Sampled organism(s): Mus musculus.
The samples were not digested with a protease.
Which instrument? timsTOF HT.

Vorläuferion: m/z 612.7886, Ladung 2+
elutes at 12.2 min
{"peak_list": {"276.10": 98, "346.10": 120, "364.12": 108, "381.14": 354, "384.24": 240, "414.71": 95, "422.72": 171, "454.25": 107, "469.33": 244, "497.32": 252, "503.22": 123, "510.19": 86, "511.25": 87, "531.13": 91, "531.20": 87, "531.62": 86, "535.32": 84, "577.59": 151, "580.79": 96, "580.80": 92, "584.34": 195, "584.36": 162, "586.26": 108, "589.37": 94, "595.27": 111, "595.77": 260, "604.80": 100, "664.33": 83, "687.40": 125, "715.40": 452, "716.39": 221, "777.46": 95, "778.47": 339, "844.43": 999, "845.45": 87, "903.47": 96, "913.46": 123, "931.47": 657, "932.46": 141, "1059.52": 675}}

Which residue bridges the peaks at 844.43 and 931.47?
The spacing of 87.04 matches serine (S), whose residue mass is 87.03.

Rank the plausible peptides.
LNRISMESQM[+15.9949] - firm

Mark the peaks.
844.43 b7; 1059.52 b9; 931.47 b8; 715.40 b6; 381.14 y3; 497.32 b4; 469.33 a4; 384.24 b3; 422.72 b7++; 584.36 b5; 687.40 a6; 913.46 b8-H2O; 364.12 y3-NH3; 276.10 y2-H2O; 903.47 a8; 510.19 y4

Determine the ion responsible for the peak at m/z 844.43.
The signal at m/z 844.43 is annotated b7: the first 7 residues (LNRISME), charge 1+.